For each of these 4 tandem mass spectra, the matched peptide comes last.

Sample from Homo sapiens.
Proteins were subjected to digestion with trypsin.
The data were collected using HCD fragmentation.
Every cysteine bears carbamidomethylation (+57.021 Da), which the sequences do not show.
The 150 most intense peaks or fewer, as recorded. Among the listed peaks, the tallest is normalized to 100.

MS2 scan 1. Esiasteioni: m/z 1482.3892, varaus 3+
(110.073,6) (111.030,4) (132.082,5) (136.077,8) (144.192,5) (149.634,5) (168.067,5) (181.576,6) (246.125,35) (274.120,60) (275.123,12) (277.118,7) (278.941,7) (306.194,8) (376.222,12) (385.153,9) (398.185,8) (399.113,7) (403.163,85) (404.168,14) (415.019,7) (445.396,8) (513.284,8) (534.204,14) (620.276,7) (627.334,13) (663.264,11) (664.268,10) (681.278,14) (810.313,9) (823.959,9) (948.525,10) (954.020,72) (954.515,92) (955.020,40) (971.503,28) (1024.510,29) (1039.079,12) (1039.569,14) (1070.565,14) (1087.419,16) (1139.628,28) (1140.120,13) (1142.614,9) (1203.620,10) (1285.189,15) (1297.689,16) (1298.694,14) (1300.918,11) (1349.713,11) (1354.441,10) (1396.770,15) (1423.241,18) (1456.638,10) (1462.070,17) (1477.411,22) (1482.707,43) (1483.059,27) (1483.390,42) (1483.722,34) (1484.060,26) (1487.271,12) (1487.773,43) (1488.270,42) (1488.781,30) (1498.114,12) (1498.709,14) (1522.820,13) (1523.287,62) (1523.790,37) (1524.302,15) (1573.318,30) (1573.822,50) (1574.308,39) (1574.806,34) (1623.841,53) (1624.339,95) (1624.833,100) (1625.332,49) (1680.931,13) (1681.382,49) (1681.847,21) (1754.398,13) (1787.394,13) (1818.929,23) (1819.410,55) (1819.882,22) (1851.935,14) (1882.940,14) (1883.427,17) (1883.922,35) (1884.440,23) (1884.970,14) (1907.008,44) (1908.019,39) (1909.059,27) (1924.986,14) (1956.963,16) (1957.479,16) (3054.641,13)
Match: SWEMFEEM[Oxidation]ITTAEEFYQSLGIPYHIVNIVSGSLNHAASK
Certainty: highly likely, 90%
Mods: oxidation on M8; Molecular formula: C200H298N48O63S2; Cleavages seen: 18 of 38
Interpreted peaks: 376.222 (y(4)); 513.284 (y(5)); 627.334 (y(6)); 971.503 (y(10)); 1070.565 (y(11)); 1297.689 (y(13)); 1396.770 (y(14)); 823.959 (y(16)++); 1907.008 (y(18)); 954.020 (y(18)++); 1039.079 (y(20)++); 1487.271 (y(27)++); 1573.318 (y(29)++); 1623.841 (y(30)++); 1882.940 (y(34)++); 274.120 (b(2)); 403.163 (b(3)); 534.204 (b(4)); 681.278 (b(5)); 810.313 (b(6)); 1349.713 (y(25)-NH3++); 385.153 (b(3)-H2O); 663.264 (b(5)-H2O); 246.125 (a(2)); 277.118 (internal FE); 398.185 (internal PYH); 110.073 (Imm-H); 136.077 (Imm-Y); 275.123 (b(2) isotope); 404.168 (b(3) isotope); 954.515 (y(18)++ isotope); 955.020 (y(18)++ 2nd isotope); 1298.694 (y(13) isotope); 1573.822 (y(29)++ isotope); 1624.339 (y(30)++ isotope); 1624.833 (y(30)++ 2nd isotope); 1625.332 (y(30)++ 3rd isotope); 1883.427 (y(34)++ isotope); 1883.922 (y(34)++ 2nd isotope); 1908.019 (y(18) isotope)

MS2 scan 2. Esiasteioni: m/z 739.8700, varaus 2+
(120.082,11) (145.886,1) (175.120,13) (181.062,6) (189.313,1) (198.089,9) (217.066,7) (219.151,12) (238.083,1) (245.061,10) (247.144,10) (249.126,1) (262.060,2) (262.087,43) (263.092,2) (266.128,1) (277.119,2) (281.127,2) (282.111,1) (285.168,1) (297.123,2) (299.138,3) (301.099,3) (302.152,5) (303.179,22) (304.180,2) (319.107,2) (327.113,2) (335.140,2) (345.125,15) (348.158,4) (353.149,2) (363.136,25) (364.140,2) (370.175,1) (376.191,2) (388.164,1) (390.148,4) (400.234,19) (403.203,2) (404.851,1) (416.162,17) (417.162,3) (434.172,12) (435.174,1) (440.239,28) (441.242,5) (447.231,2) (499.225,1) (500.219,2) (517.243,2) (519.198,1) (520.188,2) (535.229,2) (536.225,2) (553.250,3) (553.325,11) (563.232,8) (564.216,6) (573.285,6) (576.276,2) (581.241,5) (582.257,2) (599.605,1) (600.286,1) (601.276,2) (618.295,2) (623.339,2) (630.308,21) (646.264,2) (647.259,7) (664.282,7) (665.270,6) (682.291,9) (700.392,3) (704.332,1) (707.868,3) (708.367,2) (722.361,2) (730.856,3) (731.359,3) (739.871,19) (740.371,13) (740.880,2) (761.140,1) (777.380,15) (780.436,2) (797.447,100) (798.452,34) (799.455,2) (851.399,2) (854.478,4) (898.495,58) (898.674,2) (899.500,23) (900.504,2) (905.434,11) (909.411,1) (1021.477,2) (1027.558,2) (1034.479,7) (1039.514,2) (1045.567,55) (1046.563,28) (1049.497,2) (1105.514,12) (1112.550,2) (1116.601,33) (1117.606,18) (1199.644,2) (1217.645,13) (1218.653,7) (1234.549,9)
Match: M[Oxidation]NTAFTPFLHQR
Certainty: almost certain, 99%
Mods: oxidation on M1; Molecular formula: C66H99N19O18S; Cleavages seen: 10 of 11
Interpreted peaks: 175.120 (y(1)); 303.179 (y(2)); 440.239 (y(3)); 553.325 (y(4)); 700.392 (y(5)); 797.447 (y(6)); 898.495 (y(7)); 1045.567 (y(8)); 1116.601 (y(9)); 1217.645 (y(10)); 262.087 (b(2)); 363.136 (b(3)); 434.172 (b(4)); 581.241 (b(5)); 682.291 (b(6)); 285.168 (y(2)-H2O); 1027.558 (y(8)-H2O); 1199.644 (y(10)-H2O); 198.089 (b(2)-CH4SO); 245.061 (b(2)-NH3); 299.138 (b(3)-CH4SO); 345.125 (b(3)-H2O); 370.175 (b(4)-CH4SO); 416.162 (b(4)-H2O); 517.243 (b(5)-CH4SO); 563.232 (b(5)-H2O); 564.216 (b(5)-NH3); 618.295 (b(6)-CH4SO); 664.282 (b(6)-H2O); 665.270 (b(6)-NH3); 335.140 (a(3)); 553.250 (a(5)); 707.868 (p-CH4SO++); 739.871 (p++); 249.126 (internal FT); 266.128 (internal HQ); 623.339 (internal PFLHQ); 120.082 (Imm-F); 263.092 (b(2) isotope); 304.180 (y(2) isotope); 364.140 (b(3) isotope); 417.162 (b(4)-H2O isotope); 435.174 (b(4) isotope); 441.242 (y(3) isotope); 708.367 (p-CH4SO++ isotope); 740.371 (p++ isotope); 798.452 (y(6) isotope); 799.455 (y(6) 2nd isotope); 899.500 (y(7) isotope); 900.504 (y(7) 2nd isotope); 1046.563 (y(8) isotope); 1117.606 (y(9) isotope); 1218.653 (y(10) isotope)

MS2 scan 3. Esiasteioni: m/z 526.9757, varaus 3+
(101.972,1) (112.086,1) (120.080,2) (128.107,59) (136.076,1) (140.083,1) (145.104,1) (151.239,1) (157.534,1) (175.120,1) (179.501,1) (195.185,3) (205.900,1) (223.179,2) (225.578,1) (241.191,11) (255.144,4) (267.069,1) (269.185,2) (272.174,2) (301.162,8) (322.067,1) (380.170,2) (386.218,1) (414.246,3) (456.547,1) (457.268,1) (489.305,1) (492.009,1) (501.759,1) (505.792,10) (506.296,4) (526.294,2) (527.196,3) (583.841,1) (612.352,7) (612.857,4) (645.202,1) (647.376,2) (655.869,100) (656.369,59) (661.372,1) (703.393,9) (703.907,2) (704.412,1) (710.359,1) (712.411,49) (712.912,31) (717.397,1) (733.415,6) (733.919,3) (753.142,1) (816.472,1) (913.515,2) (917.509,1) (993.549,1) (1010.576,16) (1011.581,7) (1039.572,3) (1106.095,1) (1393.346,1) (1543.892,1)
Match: [Acetyl]-ILSGRPPLGFLNPR
Certainty: almost certain, 99%
Mods: acetylation on the N-terminus; Molecular formula: C73H119N21O18; Cleavages seen: 11 of 13
Interpreted peaks: 175.120 (y(1)); 272.174 (y(2)); 386.218 (y(3)); 703.393 (y(6)); 816.472 (y(7)); 913.515 (y(8)); 457.268 (y(8)++); 1010.576 (y(9)); 505.792 (y(9)++); 583.841 (y(10)++); 612.352 (y(11)++); 655.869 (y(12)++); 712.411 (y(13)++); 269.185 (b(2)); 255.144 (y(2)-NH3); 993.549 (y(9)-NH3); 703.907 (y(13)-NH3++); 128.107 (a(1)); 241.191 (a(2)); 301.162 (internal SGR); 414.246 (internal LSGR); 112.086 (Imm-R-NH3); 120.080 (Imm-F); 506.296 (y(9)++ isotope); 612.857 (y(11)++ isotope); 656.369 (y(12)++ isotope); 704.412 (y(13)-NH3++ isotope); 712.912 (y(13)++ isotope); 1011.581 (y(9) isotope)

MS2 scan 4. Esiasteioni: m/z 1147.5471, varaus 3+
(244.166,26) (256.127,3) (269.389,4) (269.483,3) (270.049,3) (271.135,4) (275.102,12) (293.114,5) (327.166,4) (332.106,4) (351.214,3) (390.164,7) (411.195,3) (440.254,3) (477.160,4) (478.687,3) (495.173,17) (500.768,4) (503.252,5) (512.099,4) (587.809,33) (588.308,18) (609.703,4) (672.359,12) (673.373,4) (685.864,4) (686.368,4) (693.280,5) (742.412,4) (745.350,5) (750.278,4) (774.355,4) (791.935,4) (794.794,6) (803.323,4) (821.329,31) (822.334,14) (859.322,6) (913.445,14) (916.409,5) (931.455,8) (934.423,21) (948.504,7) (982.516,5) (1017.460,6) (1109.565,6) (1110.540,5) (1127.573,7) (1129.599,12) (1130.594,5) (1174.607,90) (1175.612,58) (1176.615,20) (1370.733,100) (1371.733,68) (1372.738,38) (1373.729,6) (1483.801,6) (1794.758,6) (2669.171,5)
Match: [Acetyl]-YSSDPTGALTEDSIDDTFLPVPEYINQSVPK
Certainty: highly likely, 90%
Mods: acetylation on the N-terminus; Molecular formula: C153H230N34O56; Cleavages seen: 11 of 30
Interpreted peaks: 244.166 (y(2)); 672.359 (y(6)); 948.504 (y(8)); 1174.607 (y(10)); 587.809 (y(10)++); 1370.733 (y(12)); 685.864 (y(12)++); 1483.801 (y(13)); 742.412 (y(13)++); 293.114 (b(2)); 495.173 (b(4)); 693.280 (b(6)); 821.329 (b(8)); 934.423 (b(9)); 275.102 (b(2)-H2O); 477.160 (b(4)-H2O); 803.323 (b(8)-H2O); 916.409 (b(9)-H2O); 1017.460 (b(10)-H2O); 256.127 (internal PTG); 327.166 (internal PTGA); 332.106 (internal EDS); 390.164 (internal PEY); 440.254 (internal PTGAL); 503.252 (internal PEYI); 745.350 (internal PEYINQ); 588.308 (y(10)++ isotope); 686.368 (y(12)++ isotope); 822.334 (b(8) isotope); 1175.612 (y(10) isotope); 1176.615 (y(10) 2nd isotope); 1371.733 (y(12) isotope); 1372.738 (y(12) 2nd isotope); 1373.729 (y(12) 3rd isotope)